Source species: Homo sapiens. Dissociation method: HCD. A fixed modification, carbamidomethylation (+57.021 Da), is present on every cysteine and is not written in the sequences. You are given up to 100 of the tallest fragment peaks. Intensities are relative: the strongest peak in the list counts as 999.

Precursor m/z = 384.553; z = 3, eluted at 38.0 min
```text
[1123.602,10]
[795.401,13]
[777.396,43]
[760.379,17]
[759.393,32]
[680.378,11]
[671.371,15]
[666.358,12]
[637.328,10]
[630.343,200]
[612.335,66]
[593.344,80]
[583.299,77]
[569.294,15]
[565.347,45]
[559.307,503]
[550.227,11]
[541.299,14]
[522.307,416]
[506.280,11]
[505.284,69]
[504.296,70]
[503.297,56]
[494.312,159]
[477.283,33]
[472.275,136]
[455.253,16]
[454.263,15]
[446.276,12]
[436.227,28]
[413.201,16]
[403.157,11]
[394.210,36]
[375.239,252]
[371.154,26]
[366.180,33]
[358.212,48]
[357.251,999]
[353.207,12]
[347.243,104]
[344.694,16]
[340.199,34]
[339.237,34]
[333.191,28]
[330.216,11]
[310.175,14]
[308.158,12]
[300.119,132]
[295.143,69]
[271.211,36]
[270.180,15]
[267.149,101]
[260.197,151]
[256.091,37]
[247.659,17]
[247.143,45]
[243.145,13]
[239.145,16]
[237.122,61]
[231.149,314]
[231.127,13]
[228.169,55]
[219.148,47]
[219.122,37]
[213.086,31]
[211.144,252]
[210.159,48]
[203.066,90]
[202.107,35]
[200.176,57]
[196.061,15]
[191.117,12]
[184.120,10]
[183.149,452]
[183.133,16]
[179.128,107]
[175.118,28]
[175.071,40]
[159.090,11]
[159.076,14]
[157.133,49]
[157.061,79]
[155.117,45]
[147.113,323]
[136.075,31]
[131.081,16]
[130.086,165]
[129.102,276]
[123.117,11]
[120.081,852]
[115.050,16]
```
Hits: {"KVFFASDPIK": "99%"}
Formula: C56H86N12O14
Monoisotopic mass: 1150.6386 Da
Backbone bonds with an ion: 8 of 9
Protein: Ethanolamine-phosphate phospho-lyase (ETNPPL, Q8TBG4)
Species: Homo sapiens
Order not fixed by the main ion series: K1-V2
Assigned peaks:
immonium F 120.081
y1-H2O 129.102
y1-NH3 130.086
AS-CO internal 131.081
y1 147.113
AS internal 159.076
SD-CO internal 175.071
y3++ 179.128
a2 200.176
SD internal 203.066
b2-H2O 210.159
b2-NH3 211.144
DP internal 213.086
VF-CO internal 219.148
b2 228.169
VF internal 247.143
y2 260.197
FF-CO internal 267.149
FF internal 295.143
SDP internal 300.119
y3-H2O 339.237
a3 347.243
y3 357.251
b3-NH3 358.212
FFA internal 366.180
ASDP internal 371.154
b3 375.239
VFF internal 394.210
SDPI internal 413.201
y4-H2O 454.263
y4-NH3 455.253
y4 472.275
a4 494.312
b4-H2O 504.296
b4-NH3 505.284
b4 522.307
y5-H2O 541.299
y5 559.307
a5 565.347
b5 593.344
y6-H2O 612.335
y6 630.343
b6 680.378
y7-NH3 760.379
b7-H2O 777.396
b7 795.401